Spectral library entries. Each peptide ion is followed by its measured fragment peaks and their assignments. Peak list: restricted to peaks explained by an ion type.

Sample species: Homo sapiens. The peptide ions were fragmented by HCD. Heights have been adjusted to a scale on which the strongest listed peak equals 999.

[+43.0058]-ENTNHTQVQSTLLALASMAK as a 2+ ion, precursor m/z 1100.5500
200.139; 187 [y2-H2O]
218.150; 840 [y2]
349.189; 570 [y3]
436.221; 764 [y4]
507.262; 897 [y5]
620.343; 592 [y6]
639.251; 560 [b5]
689.819; 999 [b12-H2O++]
691.382; 579 [y7]
698.827; 248 [b12++]
740.282; 409 [b6]
755.370; 736 [b13++]
790.886; 513 [b14++]
804.449; 187 [y8]
840.957; 160 [y16-H2O++]
841.466; 272 [y16-NH3++]
868.353; 481 [b7]
967.430; 306 [b8]
1091.548; 298 [precursor-H2O++]
1092.045; 833 [precursor-NH3++]
1095.497; 824 [b9]
1105.622; 540 [y11]
1233.691; 588 [y12]
1265.567; 198 [b11-H2O]
1283.570; 261 [b11]
1332.767; 203 [y13]
1396.648; 196 [b12]
1460.833; 195 [y14]
1509.720; 182 [b13]
1561.865; 572 [y15]
1580.742; 540 [b14]
Estimated probability: 99%

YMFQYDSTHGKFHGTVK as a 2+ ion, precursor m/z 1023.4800
147.112; 89 [y1]
267.116; 999 [a2]
295.111; 733 [b2]
386.243; 83 [y4-H2O]
404.251; 268 [y4]
439.195; 61 [internal FQY]
541.312; 260 [y5]
688.377; 141 [y6]
738.877; 62 [y13++]
873.492; 317 [y8]
1010.542; 115 [y9]
1014.985; 90 [precursor-NH3++]
1198.637; 137 [y11]
1313.648; 104 [y12]
1314.652; 122 [y12 isotope]
1476.720; 264 [y13]
1477.727; 291 [y13 isotope]
1487.664; 80 [b12-H2O]
1587.753; 76 [y14-NH3]
Estimated probability: 99%

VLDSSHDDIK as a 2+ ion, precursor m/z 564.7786
110.072; 78 [H immonium]
129.102; 483 [y1-H2O]
130.086; 277 [y1-NH3]
147.112; 456 [y1]
185.164; 999 [a2]
201.122; 59 [internal LD-CO]
213.159; 235 [b2]
225.098; 68 [internal SH]
229.118; 50 [internal LD]
242.185; 141 [y2-H2O]
260.196; 747 [y2]
328.185; 42 [b3]
368.120; 221 [internal HDD]
375.223; 62 [y3]
427.158; 57 [internal DSSH]
455.150; 153 [internal SHDD]
458.705; 52 [y8++]
490.247; 120 [y4]
515.243; 133 [y9++]
627.306; 130 [y5]
714.332; 268 [y6]
801.373; 409 [y7]
869.362; 390 [b8]
898.385; 147 [y8-H2O]
916.399; 834 [y8]
1029.490; 165 [y9]
Estimated probability: 99%